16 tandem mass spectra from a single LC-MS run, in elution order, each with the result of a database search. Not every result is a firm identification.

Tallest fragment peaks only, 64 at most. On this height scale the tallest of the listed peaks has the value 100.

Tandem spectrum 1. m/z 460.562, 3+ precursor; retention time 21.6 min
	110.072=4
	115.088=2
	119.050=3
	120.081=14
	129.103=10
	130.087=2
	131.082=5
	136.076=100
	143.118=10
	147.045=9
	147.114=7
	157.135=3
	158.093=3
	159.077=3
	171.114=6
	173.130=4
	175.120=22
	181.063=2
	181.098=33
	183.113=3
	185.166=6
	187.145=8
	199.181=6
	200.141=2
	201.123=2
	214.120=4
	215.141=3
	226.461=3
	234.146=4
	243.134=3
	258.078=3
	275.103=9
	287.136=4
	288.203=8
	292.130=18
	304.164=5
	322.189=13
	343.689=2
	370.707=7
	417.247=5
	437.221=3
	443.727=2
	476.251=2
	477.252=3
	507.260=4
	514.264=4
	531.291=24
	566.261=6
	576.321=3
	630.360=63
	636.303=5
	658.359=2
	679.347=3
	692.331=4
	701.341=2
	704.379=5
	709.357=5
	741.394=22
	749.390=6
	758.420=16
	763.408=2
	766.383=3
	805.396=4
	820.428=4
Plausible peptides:
1. KHNFSSIEDFR (confidence 0.90)
Marked peaks: 175.120: y1; 120.081: immonium F; 322.189: y2; 566.261: y4; 110.072: immonium H; 158.093: y1-NH3; 679.347: y5; 437.221: y3; 766.383: y6; 701.341: b6

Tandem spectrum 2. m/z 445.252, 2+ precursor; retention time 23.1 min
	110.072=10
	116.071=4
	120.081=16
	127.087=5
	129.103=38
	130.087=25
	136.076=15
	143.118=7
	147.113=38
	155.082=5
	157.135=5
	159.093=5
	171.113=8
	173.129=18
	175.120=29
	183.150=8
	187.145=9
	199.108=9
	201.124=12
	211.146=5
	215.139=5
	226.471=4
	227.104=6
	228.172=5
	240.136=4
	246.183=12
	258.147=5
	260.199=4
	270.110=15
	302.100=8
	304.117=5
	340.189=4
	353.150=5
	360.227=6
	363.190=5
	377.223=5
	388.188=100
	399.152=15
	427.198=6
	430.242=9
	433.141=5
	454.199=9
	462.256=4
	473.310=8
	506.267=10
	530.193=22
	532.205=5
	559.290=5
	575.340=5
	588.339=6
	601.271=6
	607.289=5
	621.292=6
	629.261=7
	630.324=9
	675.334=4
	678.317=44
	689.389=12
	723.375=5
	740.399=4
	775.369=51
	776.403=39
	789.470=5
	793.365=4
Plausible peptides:
1. ISTDLNVK (confidence 0.90)
2. LSTDLNVK (confidence 0.05)
The sequence fits with Ile and with Leu.
Marked peaks (top candidate): 147.113: y1; 129.103: y1-H2O; 130.087: y1-NH3; 173.129: a2; 689.389: y6; 246.183: y2; 201.124: b2; 473.310: y4; 360.227: y3; 588.339: y5; 228.172: y2-H2O; 304.117: internal-STD

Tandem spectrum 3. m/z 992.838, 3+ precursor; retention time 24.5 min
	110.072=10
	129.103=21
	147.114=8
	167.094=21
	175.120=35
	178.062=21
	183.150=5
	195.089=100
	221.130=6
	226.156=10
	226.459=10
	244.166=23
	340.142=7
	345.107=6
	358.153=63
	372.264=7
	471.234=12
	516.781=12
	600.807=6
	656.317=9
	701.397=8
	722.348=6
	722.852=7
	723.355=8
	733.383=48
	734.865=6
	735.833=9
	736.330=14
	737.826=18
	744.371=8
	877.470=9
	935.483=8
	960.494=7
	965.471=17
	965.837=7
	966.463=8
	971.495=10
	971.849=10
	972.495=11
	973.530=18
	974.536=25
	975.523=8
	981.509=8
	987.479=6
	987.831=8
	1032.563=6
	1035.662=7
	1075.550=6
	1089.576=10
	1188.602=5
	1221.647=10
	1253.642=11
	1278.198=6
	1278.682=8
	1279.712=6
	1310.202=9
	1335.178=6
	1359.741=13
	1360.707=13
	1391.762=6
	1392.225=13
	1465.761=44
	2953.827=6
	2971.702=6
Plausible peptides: unidentified

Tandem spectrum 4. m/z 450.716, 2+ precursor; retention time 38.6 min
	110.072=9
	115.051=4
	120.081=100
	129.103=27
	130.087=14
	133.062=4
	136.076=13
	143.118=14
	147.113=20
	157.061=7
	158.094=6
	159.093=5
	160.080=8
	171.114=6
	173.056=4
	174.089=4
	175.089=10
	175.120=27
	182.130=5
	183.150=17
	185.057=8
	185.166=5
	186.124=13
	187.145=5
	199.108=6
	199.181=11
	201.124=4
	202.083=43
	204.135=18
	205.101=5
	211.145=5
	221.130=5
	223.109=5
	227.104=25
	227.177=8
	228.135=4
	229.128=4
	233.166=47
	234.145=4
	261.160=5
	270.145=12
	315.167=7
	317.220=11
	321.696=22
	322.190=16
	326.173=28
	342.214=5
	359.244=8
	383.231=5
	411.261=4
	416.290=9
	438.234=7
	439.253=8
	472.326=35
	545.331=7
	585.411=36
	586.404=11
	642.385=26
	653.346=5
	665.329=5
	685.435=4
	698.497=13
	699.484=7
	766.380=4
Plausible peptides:
1. FWESFGK (confidence 0.35)
Marked peaks: 120.081: immonium F; 129.103: y1-H2O; 147.113: y1; 204.135: y2; 130.087: y1-NH3; 186.124: y2-H2O; 438.234: y4; 159.093: immonium W

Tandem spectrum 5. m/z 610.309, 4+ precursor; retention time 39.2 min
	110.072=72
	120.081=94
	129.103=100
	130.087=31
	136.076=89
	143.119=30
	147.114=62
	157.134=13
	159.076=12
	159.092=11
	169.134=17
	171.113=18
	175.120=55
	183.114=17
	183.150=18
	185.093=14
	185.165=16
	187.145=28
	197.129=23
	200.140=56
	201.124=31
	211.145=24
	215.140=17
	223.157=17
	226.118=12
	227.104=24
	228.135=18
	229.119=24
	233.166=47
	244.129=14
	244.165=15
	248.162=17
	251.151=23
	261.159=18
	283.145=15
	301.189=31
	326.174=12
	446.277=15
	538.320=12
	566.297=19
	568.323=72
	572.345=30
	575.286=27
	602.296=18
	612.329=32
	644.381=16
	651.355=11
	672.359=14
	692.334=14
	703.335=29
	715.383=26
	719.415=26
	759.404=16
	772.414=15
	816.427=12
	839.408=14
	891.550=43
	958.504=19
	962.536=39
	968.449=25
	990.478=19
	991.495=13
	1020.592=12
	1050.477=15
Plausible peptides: unknown

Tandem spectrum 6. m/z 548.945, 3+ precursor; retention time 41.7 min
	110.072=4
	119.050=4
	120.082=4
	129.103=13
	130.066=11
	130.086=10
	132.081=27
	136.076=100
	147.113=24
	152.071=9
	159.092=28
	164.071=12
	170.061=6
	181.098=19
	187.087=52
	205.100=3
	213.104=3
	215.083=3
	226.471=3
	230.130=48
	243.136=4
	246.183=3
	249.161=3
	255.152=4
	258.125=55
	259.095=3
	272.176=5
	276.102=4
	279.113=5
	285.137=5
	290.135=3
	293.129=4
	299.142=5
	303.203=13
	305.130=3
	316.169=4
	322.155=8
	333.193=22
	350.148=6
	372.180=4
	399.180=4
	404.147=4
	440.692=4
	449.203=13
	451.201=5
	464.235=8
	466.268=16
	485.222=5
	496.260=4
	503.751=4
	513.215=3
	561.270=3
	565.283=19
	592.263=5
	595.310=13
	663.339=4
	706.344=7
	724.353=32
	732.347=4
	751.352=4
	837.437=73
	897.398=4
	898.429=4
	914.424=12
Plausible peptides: unidentified
Part of the spectrum fits: AWLEEYGVK, charge 2, m/z 547.78; its peaks: 147.113: y1; 246.183: y2; 258.125: b2; 303.203: y3; 466.268: y4; 595.310: y5; 724.353: y6; 837.437: y7

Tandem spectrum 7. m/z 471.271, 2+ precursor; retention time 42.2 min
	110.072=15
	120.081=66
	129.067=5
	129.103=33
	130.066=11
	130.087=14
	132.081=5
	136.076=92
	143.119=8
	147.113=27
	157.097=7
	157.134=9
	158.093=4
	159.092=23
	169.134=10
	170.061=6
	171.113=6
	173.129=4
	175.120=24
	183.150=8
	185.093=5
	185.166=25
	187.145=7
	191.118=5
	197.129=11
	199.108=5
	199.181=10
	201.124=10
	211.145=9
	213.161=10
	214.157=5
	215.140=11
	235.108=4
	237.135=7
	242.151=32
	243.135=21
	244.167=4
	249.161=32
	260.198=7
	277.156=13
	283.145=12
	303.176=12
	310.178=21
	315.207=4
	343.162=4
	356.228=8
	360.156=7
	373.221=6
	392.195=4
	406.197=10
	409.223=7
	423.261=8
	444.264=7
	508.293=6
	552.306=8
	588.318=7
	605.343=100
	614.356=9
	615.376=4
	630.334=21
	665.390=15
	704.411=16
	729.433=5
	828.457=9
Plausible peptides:
1. LYIEIYK (confidence 0.95)
Marked peaks: 136.076: immonium Y; 129.103: y1-H2O; 249.161: a2; 147.113: y1; 310.178: y2; 665.390: y5; 130.087: y1-NH3; 277.156: b2; 406.197: internal-YIE; 828.457: y6; 614.356: b5-H2O; 423.261: y3; 552.306: y4

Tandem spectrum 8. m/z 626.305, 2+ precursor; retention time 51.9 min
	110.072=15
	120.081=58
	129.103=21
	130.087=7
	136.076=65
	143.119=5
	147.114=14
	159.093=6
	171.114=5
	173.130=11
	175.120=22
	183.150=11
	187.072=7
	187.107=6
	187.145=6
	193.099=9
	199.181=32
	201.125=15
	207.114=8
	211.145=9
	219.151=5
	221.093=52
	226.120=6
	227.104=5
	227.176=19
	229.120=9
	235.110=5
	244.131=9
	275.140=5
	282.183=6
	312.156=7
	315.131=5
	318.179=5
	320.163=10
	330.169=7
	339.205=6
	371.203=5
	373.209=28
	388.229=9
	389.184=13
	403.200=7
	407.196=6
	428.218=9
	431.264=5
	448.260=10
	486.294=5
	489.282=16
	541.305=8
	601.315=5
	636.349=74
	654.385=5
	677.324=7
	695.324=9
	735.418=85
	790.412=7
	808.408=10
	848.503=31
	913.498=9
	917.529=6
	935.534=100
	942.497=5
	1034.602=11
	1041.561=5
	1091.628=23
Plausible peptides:
1. EGFQLMDIGNK (confidence 0.85)
Marked peaks: 120.081: immonium F; 129.103: y1-H2O; 147.114: y1; 244.131: y2-NH3; 330.169: y6-H2O++; 187.072: b2; 790.412: y7; 677.324: y6; 130.087: y1-NH3; 431.264: y4; 318.179: y3

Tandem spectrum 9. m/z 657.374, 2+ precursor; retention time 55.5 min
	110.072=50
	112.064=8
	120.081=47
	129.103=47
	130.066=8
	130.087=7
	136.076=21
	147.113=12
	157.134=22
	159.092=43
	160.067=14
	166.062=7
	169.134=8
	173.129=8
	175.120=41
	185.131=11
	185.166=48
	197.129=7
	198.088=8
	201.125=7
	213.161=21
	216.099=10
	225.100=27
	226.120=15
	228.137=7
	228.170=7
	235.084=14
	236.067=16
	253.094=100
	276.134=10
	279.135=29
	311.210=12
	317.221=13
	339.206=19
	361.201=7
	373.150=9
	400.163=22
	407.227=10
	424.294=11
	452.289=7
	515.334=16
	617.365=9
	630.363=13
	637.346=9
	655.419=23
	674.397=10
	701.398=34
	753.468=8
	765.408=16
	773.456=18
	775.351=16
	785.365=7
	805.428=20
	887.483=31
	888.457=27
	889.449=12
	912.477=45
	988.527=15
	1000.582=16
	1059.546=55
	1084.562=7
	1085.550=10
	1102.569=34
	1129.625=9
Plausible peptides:
1. ALEGGLGVSLLER (confidence 0.70)
Marked peaks: 175.120: y1; 157.134: a2; 773.456: y7; 1000.582: y10; 185.131: b2; 1129.625: y11; 617.365: y5
Another precursor seems to contribute: VINTWADIINR, charge 2, m/z 657.86; its peaks: 213.161: b2; 515.334: y4; 630.363: y5; 701.398: y6; 887.483: y7; 988.527: y8; 1102.569: y9

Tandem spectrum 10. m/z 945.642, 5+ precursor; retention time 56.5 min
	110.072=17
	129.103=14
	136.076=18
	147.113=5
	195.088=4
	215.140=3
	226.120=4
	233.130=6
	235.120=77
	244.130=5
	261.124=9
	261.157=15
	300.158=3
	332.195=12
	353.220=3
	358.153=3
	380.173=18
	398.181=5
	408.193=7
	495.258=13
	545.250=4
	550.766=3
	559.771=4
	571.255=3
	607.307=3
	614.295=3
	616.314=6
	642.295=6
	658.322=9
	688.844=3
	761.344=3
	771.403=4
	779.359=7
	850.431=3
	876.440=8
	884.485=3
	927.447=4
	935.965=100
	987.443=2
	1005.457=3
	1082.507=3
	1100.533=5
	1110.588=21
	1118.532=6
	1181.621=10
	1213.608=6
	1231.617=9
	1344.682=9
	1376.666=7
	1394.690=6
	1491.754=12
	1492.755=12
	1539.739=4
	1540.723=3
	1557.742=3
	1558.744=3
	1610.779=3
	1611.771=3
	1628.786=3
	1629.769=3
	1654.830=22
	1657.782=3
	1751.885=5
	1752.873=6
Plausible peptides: none found
Part of the spectrum fits: HPYFYAPELLYYANK, charge 2, m/z 944.97; its peaks: 147.113: y1; 235.120: b2; 261.157: y2; 332.195: y3; 398.181: b3; 495.258: y4; 545.250: b4; 658.322: y5; 771.403: y6; 884.485: y7; 1110.588: y9; 1118.532: b9; 1181.621: y10; 1231.617: b10; 1344.682: y11; 1491.754: y12; 1557.742: b12; 1628.786: b13

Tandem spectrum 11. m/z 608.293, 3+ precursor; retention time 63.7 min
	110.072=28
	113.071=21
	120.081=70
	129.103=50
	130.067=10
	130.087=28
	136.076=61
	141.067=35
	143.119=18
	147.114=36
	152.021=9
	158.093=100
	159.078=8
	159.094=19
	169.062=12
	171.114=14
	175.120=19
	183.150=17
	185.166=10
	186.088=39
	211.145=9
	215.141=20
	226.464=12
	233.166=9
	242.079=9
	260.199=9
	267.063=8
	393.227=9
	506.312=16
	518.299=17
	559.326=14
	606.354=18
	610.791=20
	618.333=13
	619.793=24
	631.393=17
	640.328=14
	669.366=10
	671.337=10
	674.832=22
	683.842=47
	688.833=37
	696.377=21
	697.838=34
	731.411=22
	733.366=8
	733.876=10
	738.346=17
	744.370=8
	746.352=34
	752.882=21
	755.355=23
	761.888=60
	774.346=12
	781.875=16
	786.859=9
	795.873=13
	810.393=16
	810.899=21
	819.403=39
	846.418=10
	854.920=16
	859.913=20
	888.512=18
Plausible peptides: no confident match

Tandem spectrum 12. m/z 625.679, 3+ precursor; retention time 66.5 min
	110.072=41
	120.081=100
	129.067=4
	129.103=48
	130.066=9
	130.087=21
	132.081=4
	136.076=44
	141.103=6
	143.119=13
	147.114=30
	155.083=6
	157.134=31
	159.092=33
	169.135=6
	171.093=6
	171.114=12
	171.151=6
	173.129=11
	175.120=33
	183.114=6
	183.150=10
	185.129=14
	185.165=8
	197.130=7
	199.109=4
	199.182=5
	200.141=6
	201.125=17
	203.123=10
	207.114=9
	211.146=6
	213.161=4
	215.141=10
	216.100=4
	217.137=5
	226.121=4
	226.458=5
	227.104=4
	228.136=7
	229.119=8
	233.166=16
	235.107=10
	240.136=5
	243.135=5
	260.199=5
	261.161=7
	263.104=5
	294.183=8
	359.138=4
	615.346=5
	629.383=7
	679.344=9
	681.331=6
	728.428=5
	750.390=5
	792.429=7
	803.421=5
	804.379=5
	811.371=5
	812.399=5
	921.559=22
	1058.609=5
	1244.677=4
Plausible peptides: no peptide assigned

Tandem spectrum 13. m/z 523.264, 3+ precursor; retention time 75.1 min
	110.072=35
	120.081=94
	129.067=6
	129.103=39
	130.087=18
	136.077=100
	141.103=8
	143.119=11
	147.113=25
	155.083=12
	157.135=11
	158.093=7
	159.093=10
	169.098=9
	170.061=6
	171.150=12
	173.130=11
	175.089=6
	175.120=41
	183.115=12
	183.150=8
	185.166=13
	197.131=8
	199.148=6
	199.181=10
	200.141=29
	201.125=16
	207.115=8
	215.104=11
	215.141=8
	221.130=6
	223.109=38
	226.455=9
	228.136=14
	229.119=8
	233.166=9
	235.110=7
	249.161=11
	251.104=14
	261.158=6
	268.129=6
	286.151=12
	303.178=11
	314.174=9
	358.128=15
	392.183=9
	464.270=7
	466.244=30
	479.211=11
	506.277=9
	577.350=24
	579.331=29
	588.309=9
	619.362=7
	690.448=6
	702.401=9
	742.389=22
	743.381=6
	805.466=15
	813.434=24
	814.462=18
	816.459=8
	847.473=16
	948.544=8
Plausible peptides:
1. SYLDYIAYLYQR (confidence 0.99)
Marked peaks: 136.077: immonium Y; 175.120: y1; 223.109: a2; 466.244: y3; 579.331: y4; 813.434: y6; 742.389: y5; 251.104: b2; 286.151: y2-NH3; 303.178: y2; 479.211: b4; 392.183: internal-YLD; 158.093: y1-NH3

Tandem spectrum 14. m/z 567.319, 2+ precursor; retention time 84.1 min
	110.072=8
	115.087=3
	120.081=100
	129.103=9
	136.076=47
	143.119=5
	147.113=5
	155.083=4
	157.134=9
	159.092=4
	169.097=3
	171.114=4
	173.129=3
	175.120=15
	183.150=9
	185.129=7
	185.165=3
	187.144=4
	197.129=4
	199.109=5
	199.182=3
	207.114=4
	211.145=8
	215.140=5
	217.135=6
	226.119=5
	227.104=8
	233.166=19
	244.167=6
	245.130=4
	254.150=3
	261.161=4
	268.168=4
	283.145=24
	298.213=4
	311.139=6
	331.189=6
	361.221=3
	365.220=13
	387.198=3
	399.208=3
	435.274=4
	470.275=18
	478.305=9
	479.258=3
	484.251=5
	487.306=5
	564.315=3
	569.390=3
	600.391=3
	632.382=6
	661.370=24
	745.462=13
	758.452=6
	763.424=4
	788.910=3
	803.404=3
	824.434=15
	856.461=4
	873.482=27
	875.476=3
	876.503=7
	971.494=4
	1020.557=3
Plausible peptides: unassigned

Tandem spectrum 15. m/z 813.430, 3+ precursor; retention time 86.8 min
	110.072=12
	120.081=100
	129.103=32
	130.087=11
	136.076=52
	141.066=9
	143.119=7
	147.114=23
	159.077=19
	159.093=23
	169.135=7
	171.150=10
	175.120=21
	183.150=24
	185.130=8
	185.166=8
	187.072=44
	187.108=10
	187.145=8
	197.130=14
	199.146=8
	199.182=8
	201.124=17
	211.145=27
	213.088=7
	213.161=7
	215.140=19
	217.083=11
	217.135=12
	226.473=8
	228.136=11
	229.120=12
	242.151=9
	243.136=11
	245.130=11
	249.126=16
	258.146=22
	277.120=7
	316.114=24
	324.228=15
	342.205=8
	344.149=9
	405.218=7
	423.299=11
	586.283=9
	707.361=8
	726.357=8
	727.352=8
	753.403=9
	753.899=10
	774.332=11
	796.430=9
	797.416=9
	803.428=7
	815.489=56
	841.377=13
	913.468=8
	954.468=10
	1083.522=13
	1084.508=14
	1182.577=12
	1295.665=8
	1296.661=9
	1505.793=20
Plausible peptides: no reliable match

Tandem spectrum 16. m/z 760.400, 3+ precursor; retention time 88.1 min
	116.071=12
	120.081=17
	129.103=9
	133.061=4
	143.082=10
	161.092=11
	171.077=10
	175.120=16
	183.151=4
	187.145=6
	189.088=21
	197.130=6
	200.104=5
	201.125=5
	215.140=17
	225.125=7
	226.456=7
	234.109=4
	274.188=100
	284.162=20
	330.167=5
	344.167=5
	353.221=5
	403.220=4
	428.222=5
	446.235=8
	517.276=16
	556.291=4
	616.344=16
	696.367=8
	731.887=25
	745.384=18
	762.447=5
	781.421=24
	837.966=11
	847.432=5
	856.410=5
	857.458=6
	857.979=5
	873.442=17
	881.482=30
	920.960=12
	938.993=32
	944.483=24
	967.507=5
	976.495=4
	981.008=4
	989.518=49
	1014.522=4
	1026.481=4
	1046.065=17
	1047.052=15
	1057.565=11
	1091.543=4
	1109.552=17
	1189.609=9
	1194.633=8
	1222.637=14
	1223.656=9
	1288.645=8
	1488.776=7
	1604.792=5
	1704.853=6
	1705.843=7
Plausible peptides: unidentified

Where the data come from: Protein cleavage by trypsin. The method of fragmentation was HCD.